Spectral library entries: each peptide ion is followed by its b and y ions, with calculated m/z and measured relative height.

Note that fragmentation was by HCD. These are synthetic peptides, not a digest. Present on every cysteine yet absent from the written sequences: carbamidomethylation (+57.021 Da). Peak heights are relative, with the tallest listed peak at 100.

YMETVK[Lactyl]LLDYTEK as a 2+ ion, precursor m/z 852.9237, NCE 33
  147.113=24 = y1+
  276.155=14 = y2+
  295.111=60 = b2+
  377.203=35 = y3+
  424.154=20 = b3+
  525.201=11 = b4+
  540.266=46 = y4+
  541.292=4 = y8++
  655.293=50 = y5+
  768.377=58 = y6+
  881.461=66 = y7+
  937.470=3 = b7+
  1081.578=100 = y8+
  1180.646=28 = y9+
  1281.694=38 = y10+
  1410.736=34 = y11+
  1541.777=5 = y12+

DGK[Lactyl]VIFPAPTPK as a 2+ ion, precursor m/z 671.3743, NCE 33
  147.113=6 = y1+
  173.056=2 = b2+
  244.166=17 = y2+
  345.213=2 = y3+
  373.172=100 = b3+
  442.266=18 = y4+
  472.240=12 = b4+
  513.303=4 = y5+
  585.324=1 = b5+
  610.356=48 = y6+
  757.424=38 = y7+
  870.508=42 = y8+
  969.577=34 = y9+

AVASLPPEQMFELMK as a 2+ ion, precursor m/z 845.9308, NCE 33
  147.113=6 = y1+
  171.113=25 = b2+
  242.150=11 = b3+
  278.153=4 = y2+
  329.182=12 = b4+
  391.237=2 = y3+
  442.266=2 = b5+
  520.280=2 = y4+
  576.775=9 = y9++
  625.301=43 = y10++
  667.348=4 = y5+
  798.389=5 = y6+
  926.447=5 = y7+
  1055.490=4 = y8+
  1152.543=17 = y9+
  1249.596=100 = y10+
  1300.624=1 = b12+
  1362.680=3 = y11+
  1449.712=2 = y12+
  1520.749=2 = y13+

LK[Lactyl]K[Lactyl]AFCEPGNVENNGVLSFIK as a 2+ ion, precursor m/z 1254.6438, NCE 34
  147.113=23 = y1+
  260.197=20 = y2+
  314.207=100 = b2+
  494.297=43 = y4+
  514.324=90 = b3+
  585.361=23 = b4+
  607.381=32 = y5+
  763.471=18 = y7+
  991.557=20 = y9+
  1120.600=20 = y10+
  1487.785=22 = y14+

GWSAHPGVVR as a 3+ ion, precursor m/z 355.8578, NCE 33
  175.119=19 = y1+
  244.108=6 = b2+
  264.169=8 = y5++
  274.187=4 = y2+
  332.698=5 = y6++
  373.256=2 = y3+
  411.733=1 = y8++
  430.277=19 = y4+
  527.330=100 = y5+
  664.389=3 = y6+
  735.426=1 = y7+

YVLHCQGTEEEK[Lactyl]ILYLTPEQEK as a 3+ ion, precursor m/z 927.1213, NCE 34
  147.113=10 = y1+
  263.139=4 = b2+
  276.155=4 = y2+
  404.214=12 = y3+
  504.256=2 = y8++
  513.282=5 = b4+
  533.257=6 = y4+
  630.309=100 = y5+
  731.357=51 = y6+
  844.441=31 = y7+
  846.441=4 = y13++
  858.393=9 = b7+
  1007.504=48 = y8+
  1120.589=35 = y9+
  1233.672=9 = y10+
  1433.789=2 = y11+

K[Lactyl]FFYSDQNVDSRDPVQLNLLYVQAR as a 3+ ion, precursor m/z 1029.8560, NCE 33
  175.119=25 = y1+
  246.156=5 = y2+
  348.192=59 = b2+
  374.215=8 = y3+
  473.283=9 = y4+
  495.260=79 = b3+
  636.346=15 = y5+
  749.430=21 = y6+
  860.383=4 = b6+
  862.515=12 = y7+
  886.494=100 = y15++
  944.008=14 = y16++
  976.557=25 = y8+
  993.542=5 = y17++
  1050.563=12 = y18++
  1089.641=21 = y9+
  1114.593=37 = y19++
  1170.069=6 = b19++
  1172.106=26 = y20++
  1201.552=7 = b9+
  1215.622=57 = y21++
  1217.700=22 = y10+
  1297.154=62 = y22++
  1370.688=68 = y23++
  1413.821=46 = y12+
  1444.222=12 = y24++
  1528.848=7 = y13+

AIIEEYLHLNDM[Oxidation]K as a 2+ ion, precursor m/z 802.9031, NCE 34
  147.113=22 = y1+
  185.128=100 = b2+
  294.148=46 = y2+
  298.213=29 = b3+
  387.184=3 = y6++
  409.175=7 = y3+
  427.255=16 = b4+
  523.218=28 = y4+
  556.298=13 = b5+
  589.779=3 = y9++
  636.302=25 = y5+
  654.300=11 = y10++
  656.333=7 = b11++
  710.842=8 = y11++
  719.361=11 = b6+
  767.385=3 = y12++
  773.361=50 = y6+
  832.445=5 = b7+
  886.445=22 = y7+
  969.504=11 = b8+
  1049.508=20 = y8+
  1082.588=8 = b9+
  1178.551=20 = y9+
  1196.631=3 = b10+
  1307.594=24 = y10+
  1311.658=11 = b11+
  1420.678=14 = y11+

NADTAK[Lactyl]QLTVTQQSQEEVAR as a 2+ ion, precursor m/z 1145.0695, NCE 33
  175.119=19 = y1+
  186.087=19 = b2+
  246.156=16 = y2+
  301.114=8 = b3+
  345.224=12 = y3+
  402.162=10 = b4+
  473.199=15 = b5+
  474.267=12 = y4+
  673.315=16 = b6+
  801.374=8 = b7+
  818.400=28 = y7+
  914.458=9 = b8+
  946.459=21 = y8+
  1074.517=21 = y9+
  1175.565=100 = y10+
  1274.634=48 = y11+
  1375.681=72 = y12+
  1488.765=44 = y13+
  1616.824=30 = y14+
  1816.940=10 = y15+

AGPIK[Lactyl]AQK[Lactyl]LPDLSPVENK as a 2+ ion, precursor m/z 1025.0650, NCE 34
  147.113=54 = y1+
  226.119=26 = b3+
  261.156=24 = y2+
  339.203=18 = b4+
  390.198=17 = y3+
  539.319=42 = b5+
  586.320=89 = y5+
  673.352=29 = y6+
  786.436=16 = y7+
  938.531=18 = b8+
  998.515=100 = y9+
  1111.599=20 = y10+

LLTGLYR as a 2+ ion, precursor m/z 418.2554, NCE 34
  175.119=23 = y1+
  227.175=10 = b2+
  328.223=1 = b3+
  338.182=7 = y2+
  385.245=1 = b4+
  451.266=5 = y3+
  508.288=25 = y4+
  609.336=100 = y5+
  722.420=23 = y6+

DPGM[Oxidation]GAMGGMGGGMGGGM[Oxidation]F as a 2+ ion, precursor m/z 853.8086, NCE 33
  166.086=88 = y1+
  213.087=61 = b2+
  270.108=100 = b3+
  313.122=53 = y2+
  370.143=25 = y3+
  417.144=23 = b4+
  484.186=23 = y5+
  545.202=61 = b6+
  676.243=88 = b7+
  733.264=53 = b8+
  790.286=59 = b9+
  921.326=35 = b10+
  1092.391=77 = b13+

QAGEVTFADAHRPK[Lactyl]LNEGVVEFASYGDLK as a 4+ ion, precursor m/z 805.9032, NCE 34
  147.113=20 = y1+
  200.103=17 = b2+
  257.124=3 = b3+
  260.197=49 = y2+
  375.224=9 = y3+
  377.193=2 = y7++
  386.167=7 = b4+
  432.245=37 = y4+
  450.727=3 = y8++
  485.235=4 = b5+
  564.782=2 = y10++
  565.293=2 = b15+++
  586.283=4 = b6+
  595.309=40 = y5+
  665.329=3 = b18+++
  682.341=92 = y6+
  733.352=2 = b7+
  753.378=87 = y7+
  790.894=7 = b14++
  847.436=4 = b15++
  900.446=100 = y8+
  904.458=4 = b16++
  949.463=2 = b26+++
  968.979=8 = b17++
  969.496=8 = y17++
  997.490=29 = b18++
  1025.500=22 = b28+++
  1029.489=89 = y9+
  1047.024=19 = b19++
  1047.547=30 = y18++
  1096.558=6 = b20++
  1116.076=2 = y19++
  1128.557=51 = y10+
  1151.595=7 = y20++
  1161.080=4 = b21++
  1209.108=4 = y21++
  1227.626=4 = y11+
  1244.627=4 = y22++
  1283.613=8 = b12+
  1284.647=12 = y12+
  1580.782=5 = b14+